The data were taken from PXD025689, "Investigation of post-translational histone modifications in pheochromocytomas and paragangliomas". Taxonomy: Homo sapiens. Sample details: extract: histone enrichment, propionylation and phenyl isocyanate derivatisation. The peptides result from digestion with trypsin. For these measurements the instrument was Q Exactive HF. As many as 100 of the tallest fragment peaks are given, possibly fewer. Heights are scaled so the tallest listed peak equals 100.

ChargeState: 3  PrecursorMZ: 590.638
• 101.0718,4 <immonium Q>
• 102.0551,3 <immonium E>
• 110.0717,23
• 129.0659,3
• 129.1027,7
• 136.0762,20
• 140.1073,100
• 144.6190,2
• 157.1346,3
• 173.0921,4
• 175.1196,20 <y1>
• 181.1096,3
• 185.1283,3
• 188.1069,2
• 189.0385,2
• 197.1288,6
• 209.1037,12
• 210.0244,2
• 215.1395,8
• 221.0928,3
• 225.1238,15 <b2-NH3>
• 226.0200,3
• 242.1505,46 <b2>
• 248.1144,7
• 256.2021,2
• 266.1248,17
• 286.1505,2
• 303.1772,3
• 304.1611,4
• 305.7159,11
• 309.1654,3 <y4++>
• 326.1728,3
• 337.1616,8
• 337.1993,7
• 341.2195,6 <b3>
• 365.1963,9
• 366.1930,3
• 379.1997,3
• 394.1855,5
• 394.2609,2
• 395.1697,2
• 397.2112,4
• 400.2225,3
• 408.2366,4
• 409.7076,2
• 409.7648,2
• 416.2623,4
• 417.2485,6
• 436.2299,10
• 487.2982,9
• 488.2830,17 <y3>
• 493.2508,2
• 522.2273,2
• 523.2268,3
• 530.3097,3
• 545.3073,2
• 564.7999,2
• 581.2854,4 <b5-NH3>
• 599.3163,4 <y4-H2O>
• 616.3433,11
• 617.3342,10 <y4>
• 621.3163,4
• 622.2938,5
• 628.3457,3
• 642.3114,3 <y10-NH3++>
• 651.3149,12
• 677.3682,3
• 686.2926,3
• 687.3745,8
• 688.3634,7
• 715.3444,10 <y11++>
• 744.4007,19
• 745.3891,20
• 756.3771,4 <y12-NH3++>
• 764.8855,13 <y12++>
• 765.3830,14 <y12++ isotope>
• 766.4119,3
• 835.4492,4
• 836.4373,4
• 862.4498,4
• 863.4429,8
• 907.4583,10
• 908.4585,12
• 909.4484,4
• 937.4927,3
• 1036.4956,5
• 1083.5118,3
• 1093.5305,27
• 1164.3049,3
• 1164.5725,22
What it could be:
1. GK(+56.03)VEQLSPEEEEK(+56.03)R, probability 25%
Measured neutral mass: 1768.892 Da